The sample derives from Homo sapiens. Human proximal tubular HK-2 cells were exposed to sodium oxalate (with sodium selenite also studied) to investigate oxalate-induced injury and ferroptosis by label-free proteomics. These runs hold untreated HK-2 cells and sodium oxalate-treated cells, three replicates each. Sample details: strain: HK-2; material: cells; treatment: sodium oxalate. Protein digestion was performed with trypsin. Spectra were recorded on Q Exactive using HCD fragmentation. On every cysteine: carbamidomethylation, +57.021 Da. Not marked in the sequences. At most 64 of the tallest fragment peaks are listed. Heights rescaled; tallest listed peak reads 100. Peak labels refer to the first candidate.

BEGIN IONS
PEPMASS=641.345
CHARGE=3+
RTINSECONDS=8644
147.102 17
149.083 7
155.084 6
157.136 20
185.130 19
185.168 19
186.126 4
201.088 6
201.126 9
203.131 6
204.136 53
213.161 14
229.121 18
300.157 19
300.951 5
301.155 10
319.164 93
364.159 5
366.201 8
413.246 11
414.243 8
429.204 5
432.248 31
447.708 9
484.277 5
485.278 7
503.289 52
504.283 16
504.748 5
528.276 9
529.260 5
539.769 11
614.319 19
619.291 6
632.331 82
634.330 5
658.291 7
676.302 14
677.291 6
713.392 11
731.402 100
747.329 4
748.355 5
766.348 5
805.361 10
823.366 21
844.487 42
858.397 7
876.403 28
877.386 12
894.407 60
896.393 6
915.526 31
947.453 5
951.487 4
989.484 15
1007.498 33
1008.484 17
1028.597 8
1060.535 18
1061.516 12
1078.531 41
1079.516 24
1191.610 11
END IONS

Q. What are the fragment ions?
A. 155.084 b2, 157.136 int AL-CO, 185.130 int AL, 185.168 int IV-CO, 186.126 y2-H2O, 201.088 int EA, 201.126 int VE-CO, 204.136 y2, 213.161 int IV, 229.121 int VE, 300.157 int VEA, 301.155 y3-H2O, 319.164 y3, 366.201 y7++, 413.246 int AIVE, 429.204 int EALN(deam), 432.248 y4, 503.289 y5, 614.319 y6-H2O, 632.331 y6, 658.291 b7-H2O, 676.302 b7, 713.392 y7-H2O, 731.402 y7, 805.361 b8-H2O, 823.366 b8, 844.487 y8, 876.403 b9-H2O, 894.407 b9, 915.526 y9, 989.484 b10-H2O, 1007.498 b10, 1028.597 y10, 1060.535 b11-H2O, 1078.531 b11, 1191.610 b12

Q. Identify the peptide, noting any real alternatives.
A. {"GPGTSFEFALAIVEALN(deam)GK": "almost certain"}

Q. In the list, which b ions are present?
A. b2, b7, b8, b9, b10, b11 and b12.

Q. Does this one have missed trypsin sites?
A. There are none.

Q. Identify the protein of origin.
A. Parkinson disease protein 7 (PARK7, Q99497), residues 157 to 175.